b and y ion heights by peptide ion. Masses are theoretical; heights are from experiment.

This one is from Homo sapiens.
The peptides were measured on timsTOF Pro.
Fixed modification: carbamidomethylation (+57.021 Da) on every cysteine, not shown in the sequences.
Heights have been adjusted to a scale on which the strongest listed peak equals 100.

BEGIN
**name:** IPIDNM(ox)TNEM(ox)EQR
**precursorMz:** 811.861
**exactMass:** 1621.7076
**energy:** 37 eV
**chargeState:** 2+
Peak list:
(211.144,94%) = b2
(303.178,70%) = y2
(324.228,100%) = b3
(432.220,16%) = y3
(439.255,86%) = b4
(553.298,59%) = b5
(579.255,77%) = y4
(700.333,42%) = b6
(708.298,59%) = y5
(801.381,28%) = b7
(822.341,36%) = y6
(923.389,47%) = y7
(1044.467,93%) = b9
(1070.424,63%) = y8
(1184.467,58%) = y9
(1299.494,53%) = y10
(1412.578,72%) = y11
(1448.603,69%) = b12
END

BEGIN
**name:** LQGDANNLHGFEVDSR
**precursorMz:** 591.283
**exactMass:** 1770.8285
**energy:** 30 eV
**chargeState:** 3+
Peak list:
(242.150,50%) = b2
(262.151,60%) = y2
(299.171,48%) = b3
(377.178,38%) = y3
(414.198,33%) = b4
(473.723,92%) = y8^2
(476.246,21%) = y4
(510.746,60%) = b10^2
(530.265,75%) = y9^2
(587.286,52%) = y10^2
(605.289,85%) = y5
(644.307,70%) = y11^2
(679.826,34%) = y12^2
(713.321,25%) = b7
(737.339,39%) = y13^2
(752.357,41%) = y6
(765.850,100%) = y14^2
(809.379,97%) = y7
(826.405,7%) = b8
(829.880,33%) = y15^2
(946.438,52%) = y8
(1059.522,8%) = y9
(1173.565,17%) = y10
END

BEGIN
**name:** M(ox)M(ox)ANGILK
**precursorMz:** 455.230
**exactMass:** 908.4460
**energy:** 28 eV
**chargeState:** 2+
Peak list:
(260.197,76%) = y2
(295.078,70%) = b2
(373.281,70%) = y3
(430.302,93%) = y4
(480.158,68%) = b4
(537.180,80%) = b5
(544.345,100%) = y5
(615.382,70%) = y6
(762.418,61%) = y7
END

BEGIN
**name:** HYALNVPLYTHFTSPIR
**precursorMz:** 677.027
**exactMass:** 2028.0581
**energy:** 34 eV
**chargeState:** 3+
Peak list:
(301.130,100%) = b2
(349.685,42%) = b6^2
(372.167,36%) = b3
(385.256,30%) = y3
(398.211,54%) = b7^2
(429.235,38%) = y7^2
(472.288,33%) = y4
(485.251,44%) = b4
(561.291,40%) = y9^2
(573.336,75%) = y5
(599.294,43%) = b5
(617.833,29%) = y10^2
(655.338,20%) = b11^2
(666.359,44%) = y11^2
(698.362,90%) = b6
(715.893,31%) = y12^2
(720.404,60%) = y6
(728.872,49%) = b12^2
(779.396,15%) = b13^2
(795.415,44%) = b7
(857.463,50%) = y7
(864.975,45%) = y15^2
(908.499,18%) = b8
(946.507,38%) = y16^2
(958.510,49%) = y8
(1071.562,16%) = b9
(1121.574,27%) = y9
(1172.610,18%) = b10
(1234.658,7%) = y10
(1331.711,30%) = y11
(1430.779,34%) = y12
END